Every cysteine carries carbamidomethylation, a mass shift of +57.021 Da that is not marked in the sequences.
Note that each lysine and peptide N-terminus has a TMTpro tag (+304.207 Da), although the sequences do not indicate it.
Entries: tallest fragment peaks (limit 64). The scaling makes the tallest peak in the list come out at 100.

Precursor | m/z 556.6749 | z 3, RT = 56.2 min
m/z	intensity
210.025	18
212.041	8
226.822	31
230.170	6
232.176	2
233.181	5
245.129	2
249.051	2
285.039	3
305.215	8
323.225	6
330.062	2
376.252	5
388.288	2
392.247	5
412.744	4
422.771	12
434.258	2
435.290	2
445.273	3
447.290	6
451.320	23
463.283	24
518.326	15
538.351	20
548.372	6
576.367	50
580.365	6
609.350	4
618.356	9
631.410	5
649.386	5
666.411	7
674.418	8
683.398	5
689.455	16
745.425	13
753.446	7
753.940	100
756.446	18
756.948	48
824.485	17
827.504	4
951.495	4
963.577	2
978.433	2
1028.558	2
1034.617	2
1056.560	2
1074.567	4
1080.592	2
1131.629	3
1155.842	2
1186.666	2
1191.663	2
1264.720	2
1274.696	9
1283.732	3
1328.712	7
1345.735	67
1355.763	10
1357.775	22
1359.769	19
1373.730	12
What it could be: {"AAAIGRPFEK": "probable, 90%"}
PTMs: only the fixed ones
Theoretical neutral mass: 1667.0016 Da
Share of listed intensity explained: 15%
Neutral mass: 1667.003 Da
Residues whose order the peaks leave open: G5-R6, P7-F8
Matched peaks: {"y1": 451.32, "y4": 824.49, "b3": 518.33, "b6^2+": 422.77, "intact tag": 305.22, "b2": 447.29, "y2": 580.37, "b4": 631.41, "b1": 376.25, "b6-NH3": 827.50, "b9^2+": 609.35, "y4^2+": 412.74}

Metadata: Origin (species): Bdellovibrio bacteriovorus HD100. The sample: strain: HD100 and K-12 MG1655; material: cell pellet; genotype: wild type; medium: Ca/HEPES buffer. The protease used was trypsin. Spectrometer: Orbitrap Fusion Lumos.